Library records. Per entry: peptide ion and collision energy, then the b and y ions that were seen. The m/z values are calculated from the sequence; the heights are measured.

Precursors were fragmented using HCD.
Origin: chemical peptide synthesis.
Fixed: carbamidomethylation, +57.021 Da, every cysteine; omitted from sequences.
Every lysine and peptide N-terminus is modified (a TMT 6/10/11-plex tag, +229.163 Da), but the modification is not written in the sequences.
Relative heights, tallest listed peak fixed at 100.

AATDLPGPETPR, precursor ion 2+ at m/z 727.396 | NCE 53
175.119 <33> [y1]
272.172 <23> [y2]
301.207 <42> [b1]
372.244 <20> [b2]
373.219 <7> [y3]
473.292 <12> [b3]
577.296 <1> [y11++]
588.319 <100> [b4]
599.315 <2> [y5]
656.336 <3> [y6]
701.403 <10> [b5]
753.389 <5> [y7]
798.456 <2> [b6]
855.477 <3> [b7]
866.473 <8> [y8]

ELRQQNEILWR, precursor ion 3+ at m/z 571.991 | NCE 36
175.119 <67> [y1]
314.703 <17> [b3++]
359.213 <22> [b1]
361.198 <17> [y2]
472.297 <17> [b2]
474.282 <33> [y3]
499.783 <11> [b6++]
564.304 <100> [b7++]
587.366 <33> [y4]
620.846 <78> [b8++]
621.839 <11> [y9++]
628.398 <6> [b3]
677.388 <67> [b9++]
678.381 <50> [y10++]
716.409 <17> [y5]
770.428 <17> [b10++]
830.452 <22> [y6]
958.510 <11> [y7]
1086.569 <11> [y8]
1127.601 <6> [b7]
1353.769 <6> [b9]

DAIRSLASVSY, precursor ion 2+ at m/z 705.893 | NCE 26
182.081 <11> [y1]
269.113 <29> [y2]
345.197 <22> [b1]
386.729 <2> [b5++]
416.234 <5> [b2]
443.271 <6> [b6++]
478.790 <10> [b7++]
522.306 <23> [b8++]
529.318 <6> [b3]
533.798 <12> [y10++]
571.840 <69> [b9++]
615.356 <100> [b10++]
685.419 <6> [b4]
882.468 <5> [y8]
885.536 <4> [b6]
956.573 <6> [b7]
995.552 <4> [y9]
1043.605 <7> [b8]
1066.589 <22> [y10]
1142.673 <16> [b9]
1229.705 <4> [b10]

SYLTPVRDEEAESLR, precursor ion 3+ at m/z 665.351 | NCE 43
175.119 <100> [y1]
288.203 <11> [y2]
317.202 <42> [b1]
375.235 <38> [y3]
480.266 <78> [b2]
504.278 <7> [y4]
523.813 <4> [b7++]
552.768 <2> [y9++]
575.315 <26> [y5]
581.327 <8> [b8++]
593.350 <50> [b3]
645.848 <6> [b9++]
650.828 <5> [y11++]
694.397 <42> [b4]
701.352 <2> [y12++]
704.357 <12> [y6]
710.370 <18> [b10++]
745.888 <9> [b11++]
757.894 <1> [y13++]
810.409 <9> [b12++]
833.400 <19> [y7]
839.426 <2> [y14++]
853.925 <2> [b13++]
890.518 <3> [b6]
910.467 <1> [b14++]
948.427 <11> [y8]

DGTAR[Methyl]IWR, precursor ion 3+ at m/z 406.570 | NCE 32
175.119 <47> [y1]
237.645 <8> [y3++]
322.703 <2> [y4++]
345.197 <22> [b1]
358.222 <7> [y5++]
361.198 <36> [y2]
372.714 <42> [b5++]
402.219 <16> [b2]
408.746 <2> [y6++]
429.256 <21> [b6++]
437.256 <100> [y7++]
474.282 <45> [y3]
503.266 <35> [b3]
522.295 <33> [b7++]
574.303 <21> [b4]
857.504 <2> [b6]

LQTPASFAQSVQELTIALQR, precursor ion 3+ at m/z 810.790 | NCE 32
175.119 <18> [y1]
303.178 <18> [y2]
343.254 <8> [b1]
416.262 <27> [y3]
487.299 <67> [y4]
572.361 <38> [b3]
600.383 <32> [y5]
701.430 <62> [y6]
740.450 <33> [b5]
814.515 <47> [y7]
827.482 <55> [b6]
943.557 <56> [y8]
974.551 <43> [b7]
1045.588 <58> [b8]
1071.616 <100> [y9]
1170.684 <26> [y10]
1173.646 <25> [b9]
1257.716 <33> [y11]
1260.679 <14> [b10]
1359.747 <25> [b11]

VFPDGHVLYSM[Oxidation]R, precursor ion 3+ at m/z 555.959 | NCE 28
175.119 <8> [y1]
329.239 <8> [b1]
409.186 <6> [y3]
441.737 <100> [b6++]
461.234 <5> [y7++]
476.307 <12> [b2]
489.745 <22> [y8++]
491.271 <33> [b7++]
547.813 <14> [b8++]
572.250 <24> [y4]
685.334 <53> [y5]
688.387 <46> [b4]
745.408 <53> [b5]
784.402 <23> [y6]
882.467 <6> [b6]

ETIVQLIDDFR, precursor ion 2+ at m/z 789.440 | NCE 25
175.119 <5> [y1]
322.187 <100> [y2]
359.213 <11> [b1]
437.214 <21> [y3]
460.260 <5> [b2]
552.241 <3> [y4]
573.345 <10> [b3]
665.325 <3> [y5]
672.413 <9> [b4]
778.409 <1> [y6]
800.472 <9> [b5]
906.468 <4> [y7]
913.556 <9> [b6]
1005.536 <7> [y8]
1026.640 <7> [b7]
1141.667 <18> [b8]
1219.668 <8> [y10]
1256.694 <65> [b9]
1403.762 <3> [b10]

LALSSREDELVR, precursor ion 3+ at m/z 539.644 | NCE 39
175.119 <94> [y1]
274.187 <9> [y2]
343.254 <19> [b1]
387.271 <26> [y3]
414.291 <45> [b2]
429.274 <10> [b6++]
458.746 <2> [y7++]
493.795 <3> [b7++]
502.262 <3> [y8++]
516.314 <49> [y4]
527.375 <35> [b3]
545.778 <4> [y9++]
551.309 <73> [b8++]
614.407 <18> [b4]
615.830 <100> [b9++]
631.341 <22> [y5]
637.839 <20> [y11++]
672.372 <46> [b10++]
701.440 <5> [b5]
721.906 <20> [b11++]
760.384 <23> [y6]